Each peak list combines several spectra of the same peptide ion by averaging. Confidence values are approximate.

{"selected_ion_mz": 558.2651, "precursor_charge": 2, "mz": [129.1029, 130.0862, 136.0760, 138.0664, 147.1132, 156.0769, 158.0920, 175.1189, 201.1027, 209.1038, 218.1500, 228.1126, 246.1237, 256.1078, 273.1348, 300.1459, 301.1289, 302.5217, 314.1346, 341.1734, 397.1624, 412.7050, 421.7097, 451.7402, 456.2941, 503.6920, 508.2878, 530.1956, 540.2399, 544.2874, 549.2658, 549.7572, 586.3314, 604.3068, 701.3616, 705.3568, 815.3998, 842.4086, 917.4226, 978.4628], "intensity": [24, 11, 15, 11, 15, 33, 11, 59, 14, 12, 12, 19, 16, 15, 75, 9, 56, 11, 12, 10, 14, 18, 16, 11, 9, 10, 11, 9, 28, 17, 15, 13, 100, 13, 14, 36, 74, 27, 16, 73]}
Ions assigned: 175.12 y1; 586.33 y6; 701.36 y7; 815.40 y8; 978.46 y9; 301.13 b2; 530.20 b4; 158.09 y1-NH3; 397.16 b3-H2O; 273.13 a2; 136.08 immonium Y
Plausible peptides:
* HYNDGPSAVR, probability 99%
Molecular formula: C47H70N16O16
Bonds covered: 5 of 9
Protein: 1-deoxy-D-xylulose-5-phosphate synthase (dxs, P77488)

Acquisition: The analysed material came from Escherichia coli. Fragmentation was done with HCD.